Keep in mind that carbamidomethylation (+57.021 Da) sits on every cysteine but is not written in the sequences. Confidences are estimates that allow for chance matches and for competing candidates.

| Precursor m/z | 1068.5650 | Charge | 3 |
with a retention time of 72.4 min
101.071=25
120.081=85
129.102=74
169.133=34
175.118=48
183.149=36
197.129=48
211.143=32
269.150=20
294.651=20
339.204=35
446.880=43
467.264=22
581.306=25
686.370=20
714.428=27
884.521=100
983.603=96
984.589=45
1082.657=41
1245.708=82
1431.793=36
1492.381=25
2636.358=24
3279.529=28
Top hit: VPLQQNFQDNQFQGKWYVVGLAGNAILR
Est. probability: 90%
Calculated monoisotopic mass: 3202.6676 Da
Precursor error: +1.7 ppm
Explained intensity: 64%
Backbone bonds with an ion: 8 of 27
Organism: Homo sapiens
Precursor neutral mass: 3202.673 Da
What each peak is: y9 = 884.52; y10 = 983.60; imm(F) = 120.08; y12 = 1245.71; b2 = 197.13; y1 = 175.12; y11 = 1082.66; y13 = 1431.79; internal PL-CO = 183.15; a2 = 169.13; internal PL = 211.14; y7 = 714.43; imm(Q) = 101.07

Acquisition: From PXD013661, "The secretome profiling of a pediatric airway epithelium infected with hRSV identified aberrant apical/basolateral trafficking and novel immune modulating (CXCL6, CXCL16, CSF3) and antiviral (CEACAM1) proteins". Sample from Homo sapiens. TCA/acetone precipitation, RapiGest, reduction/alkylation, trypsin digestion, C18 stage-tip desalting; nanoLC (C18, 90 min gradient) on Q Exactive, data-dependent HCD, label-free. Sample details: material: well-differentiated pediatric bronchial epithelial cell culture secretome; time: 96 hours post-infection. Proteins were cut into peptides with trypsin. Mass spectrometer Q Exactive, fragmentation HCD.